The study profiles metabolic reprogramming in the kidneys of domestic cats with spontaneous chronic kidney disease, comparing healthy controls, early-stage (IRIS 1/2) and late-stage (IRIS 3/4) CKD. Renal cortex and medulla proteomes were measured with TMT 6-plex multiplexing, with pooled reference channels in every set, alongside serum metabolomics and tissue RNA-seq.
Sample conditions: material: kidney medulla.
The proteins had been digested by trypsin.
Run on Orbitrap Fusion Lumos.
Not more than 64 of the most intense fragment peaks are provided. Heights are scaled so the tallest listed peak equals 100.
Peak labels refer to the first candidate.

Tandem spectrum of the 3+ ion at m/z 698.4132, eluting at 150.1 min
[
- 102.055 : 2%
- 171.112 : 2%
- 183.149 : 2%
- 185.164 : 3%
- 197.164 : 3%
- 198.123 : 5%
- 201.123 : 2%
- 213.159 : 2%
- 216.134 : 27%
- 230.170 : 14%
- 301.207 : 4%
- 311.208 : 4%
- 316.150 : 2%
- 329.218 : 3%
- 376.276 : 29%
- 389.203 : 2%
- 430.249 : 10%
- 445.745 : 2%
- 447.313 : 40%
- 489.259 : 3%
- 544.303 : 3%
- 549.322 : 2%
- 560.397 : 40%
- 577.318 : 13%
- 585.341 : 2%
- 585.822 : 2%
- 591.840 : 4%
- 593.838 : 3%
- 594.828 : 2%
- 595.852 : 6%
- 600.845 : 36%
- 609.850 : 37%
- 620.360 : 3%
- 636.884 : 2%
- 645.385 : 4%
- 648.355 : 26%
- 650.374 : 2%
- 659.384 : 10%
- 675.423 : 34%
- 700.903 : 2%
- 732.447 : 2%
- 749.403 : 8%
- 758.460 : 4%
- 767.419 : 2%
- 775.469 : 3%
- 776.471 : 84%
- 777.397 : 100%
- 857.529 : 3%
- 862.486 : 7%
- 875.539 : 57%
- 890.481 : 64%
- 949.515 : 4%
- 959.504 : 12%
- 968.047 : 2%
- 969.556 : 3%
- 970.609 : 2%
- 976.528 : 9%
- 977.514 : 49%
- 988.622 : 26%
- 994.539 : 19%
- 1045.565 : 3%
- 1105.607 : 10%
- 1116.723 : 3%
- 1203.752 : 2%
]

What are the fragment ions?
y1 376.276, y2 447.313, y3 560.397, y4 675.423, y5 776.471, y6 875.539, y7 988.622, b8 1105.607, b9^2 609.850, b10^2 659.384, b12^2 767.419, y5-H2O 758.460, y6-H2O 857.529, y7-H2O 970.609, b8-H2O^2 544.303, b9-H2O^2 600.845, b10-H2O^2 650.374, b11-H2O^2 700.903, internal LV-CO 185.164, internal IS 201.123, internal LV 213.159, internal VTD 316.150, imm(E) 102.055, tag ion 230.170

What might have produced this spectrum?
1. AEFAEISK[TMT6plex]LVTDLAK[TMT6plex] [firm]

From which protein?
Albumin (ALB, P49064), residues 250 to 264.

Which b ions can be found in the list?
b8, b9, b10 and b12.

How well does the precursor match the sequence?
The deviation from the calculated m/z of 698.4135 is -0.4 ppm.

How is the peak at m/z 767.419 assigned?
The ion b12^2 gives the peak at m/z 767.419; it corresponds to the first 12 residues (AEFAEISKLVTD), charge 2+.